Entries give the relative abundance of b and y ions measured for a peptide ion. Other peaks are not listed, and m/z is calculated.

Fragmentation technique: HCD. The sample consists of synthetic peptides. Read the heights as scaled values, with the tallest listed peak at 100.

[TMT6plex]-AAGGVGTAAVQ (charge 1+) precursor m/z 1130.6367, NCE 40
885.499: 8 [b(9)]
814.462: 24 [b(8)]
743.425: 39 [b(7)]
642.377: 39 [b(6)]
585.356: 33 [b(5)]
486.287: 100 [b(4)]
429.266: 47 [b(3)]
372.244: 46 [b(2)]
301.207: 83 [b(1)]
246.145: 4 [y(2)]
147.076: 10 [y(1)]

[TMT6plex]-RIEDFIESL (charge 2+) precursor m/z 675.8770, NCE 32
1219.652: 2 [b(8)]
1132.620: 16 [b(7)]
1003.577: 14 [b(6)]
890.493: 13 [b(5)]
743.425: 17 [b(4)]
628.398: 4 [b(3)]
610.330: 47 [b(8)^2]
566.814: 100 [b(7)^2]
502.292: 33 [b(6)^2]
445.750: 26 [b(5)^2]
386.271: 2 [b(1)]
372.216: 58 [b(4)^2]
348.177: 5 [y(3)]
219.134: 32 [y(2)]
132.102: 11 [y(1)]

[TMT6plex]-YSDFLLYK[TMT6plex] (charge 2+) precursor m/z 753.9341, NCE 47
968.529: 2 [b(6)]
855.445: 10 [b(5)]
765.507: 2 [y(4)]
742.361: 26 [b(4)]
652.423: 8 [y(3)]
595.292: 100 [b(3)]
539.339: 17 [y(2)]
480.266: 8 [b(2)]
393.234: 20 [b(1)]
376.276: 27 [y(1)]

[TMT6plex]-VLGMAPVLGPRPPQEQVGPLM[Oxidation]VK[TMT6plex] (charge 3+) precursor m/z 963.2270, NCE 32
1280.221: 75 [y(22)^2]
1223.679: 50 [y(21)^2]
1129.648: 25 [y(19)^2]
1094.130: 75 [y(18)^2]
1028.582: 25 [b(18)^2]
1010.627: 25 [b(8)]
1000.072: 50 [b(17)^2]
950.537: 25 [b(16)^2]
897.543: 25 [b(7)]
889.538: 25 [y(6)]
886.508: 25 [b(15)^2]
701.422: 100 [b(5)]
660.905: 50 [b(11)^2]
630.385: 50 [b(4)]
499.344: 25 [b(3)]
442.323: 50 [b(2)]
376.276: 75 [y(1)]
329.239: 100 [b(1)]

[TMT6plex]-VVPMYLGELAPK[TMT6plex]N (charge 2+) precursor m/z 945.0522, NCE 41
1461.797: 1 [y(11)]
1302.733: 1 [b(10)]
1231.696: 2 [b(9)]
1118.612: 6 [b(8)]
1070.641: 2 [y(8)]
989.569: 2 [b(7)]
957.557: 4 [y(7)]
932.548: 3 [b(6)]
900.535: 1 [y(6)]
819.464: 8 [b(5)]
771.493: 4 [y(5)]
658.409: 14 [y(4)]
656.400: 10 [b(4)]
587.371: 51 [y(3)]
525.360: 2 [b(3)]
490.319: 4 [y(2)]
428.307: 55 [b(2)]
329.239: 100 [b(1)]

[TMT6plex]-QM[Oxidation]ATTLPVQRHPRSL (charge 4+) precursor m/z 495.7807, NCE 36
778.397: 6 [b(5)]
738.426: 4 [y(13)^2]
702.907: 16 [y(12)^2]
677.349: 3 [b(4)]
652.383: 37 [y(11)^2]
609.347: 4 [y(5)]
601.859: 16 [y(10)^2]
576.301: 10 [b(3)]
545.317: 100 [y(9)^2]
505.264: 17 [b(2)]
496.791: 6 [y(8)^2]
472.288: 6 [y(4)]
447.257: 4 [y(7)^2]
363.881: 9 [y(9)^3]
358.229: 30 [b(1)]
110.071: 1 [immonium H]

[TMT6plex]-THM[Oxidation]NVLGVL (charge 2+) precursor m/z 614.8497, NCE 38
998.529: 2 [b(7)]
941.508: 1 [b(6)]
828.424: 3 [b(5)]
729.355: 5 [b(4)]
614.387: 5 [y(6)]
499.768: 12 [b(7)^2]
471.257: 6 [b(6)^2]
468.277: 12 [b(2)]
414.715: 48 [b(5)^2]
365.181: 100 [b(4)^2]
331.218: 2 [b(1)]
231.170: 3 [y(2)]
132.102: 2 [y(1)]

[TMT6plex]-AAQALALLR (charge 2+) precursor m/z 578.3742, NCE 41
868.545: 25 [b(7)]
855.541: 29 [y(8)]
784.504: 12 [y(7)]
755.461: 99 [b(6)]
684.424: 68 [b(5)]
656.445: 23 [y(6)]
585.408: 7 [y(5)]
571.340: 100 [b(4)]
500.303: 44 [b(3)]
472.324: 13 [y(4)]
401.287: 5 [y(3)]
372.244: 22 [b(2)]
301.207: 30 [b(1)]
288.203: 9 [y(2)]
175.119: 92 [y(1)]

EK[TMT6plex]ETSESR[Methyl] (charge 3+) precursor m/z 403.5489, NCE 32
722.332: 11 [y(6)]
616.350: 16 [b(3)]
593.289: 34 [y(5)]
540.298: 10 [y(7)^2]
492.241: 100 [y(4)]
487.308: 61 [b(2)]
405.209: 45 [y(3)]
276.167: 69 [y(2)]
189.135: 9 [y(1)]

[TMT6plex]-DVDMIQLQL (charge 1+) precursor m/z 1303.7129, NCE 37
1044.560: 3 [b(7)]
931.476: 18 [b(6)]
803.417: 22 [b(5)]
690.333: 49 [b(4)]
559.292: 100 [b(3)]
444.266: 9 [b(2)]
345.197: 23 [b(1)]

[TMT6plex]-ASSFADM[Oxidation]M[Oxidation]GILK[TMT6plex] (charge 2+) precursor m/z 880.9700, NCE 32
1385.664: 2 [b(11)]
1286.669: 1 [y(9)]
1272.580: 2 [b(10)]
1139.600: 2 [y(8)]
1102.475: 1 [b(8)]
1068.563: 2 [y(7)]
955.439: 6 [b(7)]
953.536: 6 [y(6)]
808.404: 89 [b(6)]
806.501: 5 [y(5)]
693.377: 26 [b(5)]
659.465: 32 [y(4)]
622.340: 31 [b(4)]
602.444: 10 [y(3)]
489.360: 62 [y(2)]
475.271: 32 [b(3)]
388.239: 31 [b(2)]
376.276: 100 [y(1)]
301.207: 50 [b(1)]

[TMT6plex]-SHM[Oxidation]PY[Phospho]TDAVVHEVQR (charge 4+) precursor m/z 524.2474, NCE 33
1153.596: 3 [y(10)]
1052.548: 2 [y(9)]
937.521: 2 [y(8)]
866.484: 2 [y(7)]
767.416: 20 [y(6)]
747.343: 39 [y(12)^2]
713.817: 6 [b(10)^2]
698.816: 7 [y(11)^2]
698.349: 3 [b(4)]
668.347: 69 [y(5)]
664.283: 33 [b(9)^2]
640.624: 2 [b(14)^3]
614.749: 100 [b(8)^2]
601.297: 22 [b(3)]
597.937: 2 [b(13)^3]
579.230: 56 [b(7)^2]
577.302: 8 [y(10)^2]
564.915: 9 [b(12)^3]
547.576: 15 [y(13)^3]
531.289: 78 [y(4)]
526.778: 6 [y(9)^2]
521.900: 8 [b(11)^3]
521.717: 3 [b(6)^2]
498.564: 81 [y(12)^3]
471.193: 10 [b(5)^2]
469.264: 16 [y(8)^2]
454.261: 78 [b(2)]
433.746: 5 [y(7)^2]
402.246: 31 [y(3)]
384.212: 22 [y(6)^2]
334.677: 89 [y(5)^2]
317.202: 9 [b(1)]
303.178: 7 [y(2)]
301.152: 36 [b(3)^2]
227.634: 23 [b(2)^2]
175.119: 13 [y(1)]

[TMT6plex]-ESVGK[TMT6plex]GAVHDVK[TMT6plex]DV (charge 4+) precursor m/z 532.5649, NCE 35
941.525: 2 [y(6)]
804.466: 25 [y(5)]
719.906: 5 [b(10)^2]
689.440: 16 [y(4)]
662.393: 5 [b(9)^2]
593.863: 100 [b(8)^2]
590.371: 32 [y(3)]
544.329: 68 [b(7)^2]
513.296: 11 [b(11)^3]
509.308: 7 [y(10)^3]
508.811: 16 [b(6)^2]
480.273: 80 [b(10)^3]
471.266: 20 [y(6)^2]
441.931: 18 [b(9)^3]

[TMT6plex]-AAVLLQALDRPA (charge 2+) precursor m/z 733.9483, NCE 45
1166.689: 3 [y(11)]
1124.688: 2 [b(9)]
1095.652: 4 [y(10)]
996.584: 3 [y(9)]
896.577: 4 [b(7)]
883.500: 4 [y(8)]
825.540: 11 [b(6)]
770.416: 3 [y(7)]
697.481: 26 [b(5)]
642.357: 5 [y(6)]
584.397: 85 [b(4)]
571.320: 4 [y(5)]
471.313: 99 [b(3)]
458.236: 4 [y(4)]
372.244: 100 [b(2)]
343.209: 69 [y(3)]
301.207: 70 [b(1)]
187.108: 59 [y(2)]